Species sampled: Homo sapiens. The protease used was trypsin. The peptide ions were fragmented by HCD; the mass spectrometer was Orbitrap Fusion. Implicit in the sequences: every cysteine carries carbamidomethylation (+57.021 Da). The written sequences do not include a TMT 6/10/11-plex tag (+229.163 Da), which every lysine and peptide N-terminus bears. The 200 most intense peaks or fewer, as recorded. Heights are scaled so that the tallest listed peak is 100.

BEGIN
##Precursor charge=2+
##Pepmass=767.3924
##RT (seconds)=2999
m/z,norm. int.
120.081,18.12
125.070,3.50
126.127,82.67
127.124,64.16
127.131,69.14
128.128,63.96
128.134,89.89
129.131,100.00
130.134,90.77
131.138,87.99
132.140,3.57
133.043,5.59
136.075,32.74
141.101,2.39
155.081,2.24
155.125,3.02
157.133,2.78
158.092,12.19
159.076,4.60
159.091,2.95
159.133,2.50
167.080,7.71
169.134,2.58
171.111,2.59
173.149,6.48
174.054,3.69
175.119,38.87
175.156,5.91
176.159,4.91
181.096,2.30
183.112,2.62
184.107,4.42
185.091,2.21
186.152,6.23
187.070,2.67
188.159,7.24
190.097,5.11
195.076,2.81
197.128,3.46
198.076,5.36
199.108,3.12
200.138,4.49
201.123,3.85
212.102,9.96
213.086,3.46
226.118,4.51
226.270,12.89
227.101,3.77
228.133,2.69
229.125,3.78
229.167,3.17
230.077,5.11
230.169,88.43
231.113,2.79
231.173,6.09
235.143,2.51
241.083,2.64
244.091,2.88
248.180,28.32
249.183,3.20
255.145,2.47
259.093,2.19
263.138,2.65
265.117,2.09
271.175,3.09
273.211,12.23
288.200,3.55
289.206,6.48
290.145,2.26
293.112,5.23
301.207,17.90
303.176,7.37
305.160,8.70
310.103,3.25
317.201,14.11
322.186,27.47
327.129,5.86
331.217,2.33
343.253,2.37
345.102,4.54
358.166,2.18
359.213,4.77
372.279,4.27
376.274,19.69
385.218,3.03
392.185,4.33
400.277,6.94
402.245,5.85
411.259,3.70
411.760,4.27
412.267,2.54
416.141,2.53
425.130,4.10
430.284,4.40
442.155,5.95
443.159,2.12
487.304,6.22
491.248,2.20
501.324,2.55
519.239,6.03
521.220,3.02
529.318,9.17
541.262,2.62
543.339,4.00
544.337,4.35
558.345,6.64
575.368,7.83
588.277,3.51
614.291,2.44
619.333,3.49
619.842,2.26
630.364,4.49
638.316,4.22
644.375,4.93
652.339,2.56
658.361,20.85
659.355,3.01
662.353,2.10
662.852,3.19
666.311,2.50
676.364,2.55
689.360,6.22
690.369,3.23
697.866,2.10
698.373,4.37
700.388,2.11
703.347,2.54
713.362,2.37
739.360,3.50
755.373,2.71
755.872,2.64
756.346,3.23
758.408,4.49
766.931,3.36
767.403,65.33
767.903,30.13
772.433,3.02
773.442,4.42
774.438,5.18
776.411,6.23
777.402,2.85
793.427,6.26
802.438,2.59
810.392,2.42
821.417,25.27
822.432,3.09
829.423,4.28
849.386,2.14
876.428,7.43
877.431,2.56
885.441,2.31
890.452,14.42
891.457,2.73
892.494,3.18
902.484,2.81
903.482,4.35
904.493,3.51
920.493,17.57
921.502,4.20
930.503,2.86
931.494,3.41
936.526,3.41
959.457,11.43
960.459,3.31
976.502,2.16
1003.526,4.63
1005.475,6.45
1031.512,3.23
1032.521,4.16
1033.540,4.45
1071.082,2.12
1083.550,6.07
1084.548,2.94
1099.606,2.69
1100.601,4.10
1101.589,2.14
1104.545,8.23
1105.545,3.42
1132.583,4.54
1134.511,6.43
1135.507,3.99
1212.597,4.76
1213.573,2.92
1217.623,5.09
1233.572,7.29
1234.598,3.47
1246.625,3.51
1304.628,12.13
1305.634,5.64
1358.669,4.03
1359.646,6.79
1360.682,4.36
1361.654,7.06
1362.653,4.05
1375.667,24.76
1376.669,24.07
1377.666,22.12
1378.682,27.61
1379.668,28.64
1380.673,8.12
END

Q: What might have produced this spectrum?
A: AVEEYVYEFR, very strong, 99%

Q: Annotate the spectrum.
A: {"120.081": "imm. F", "126.127": "reporter", "127.124": "reporter", "127.131": "reporter", "128.128": "reporter", "128.134": "reporter", "129.131": "reporter", "130.134": "reporter", "131.138": "reporter", "132.140": "reporter isotope", "136.075": "imm. Y", "158.092": "y1-NH3", "175.119": "y1", "230.169": "cleaved tag", "231.173": "cleaved tag isotope", "273.211": "a1", "301.207": "b1", "305.160": "y2-NH3", "322.186": "y2", "372.279": "a2", "400.277": "b2", "501.324": "a3", "521.220": "internal-VEEY", "529.318": "b3", "614.291": "y4", "630.364": "a4", "658.361": "b4", "713.362": "y5", "793.427": "a5", "821.417": "b5", "876.428": "y6", "877.431": "y6 isotope", "892.494": "a6", "902.484": "b6-H2O", "920.493": "b6", "921.502": "b6 isotope", "1005.475": "y7", "1083.550": "b7", "1084.548": "b7 isotope", "1134.511": "y8", "1135.507": "y8 isotope", "1212.597": "b8", "1233.572": "y9", "1359.646": "b9"}

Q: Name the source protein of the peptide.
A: Heat shock protein 105 kDa (HSPH1, Q92598), residues 637 to 646.

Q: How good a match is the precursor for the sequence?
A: The error is -0.8 ppm relative to the theoretical m/z of 767.3930.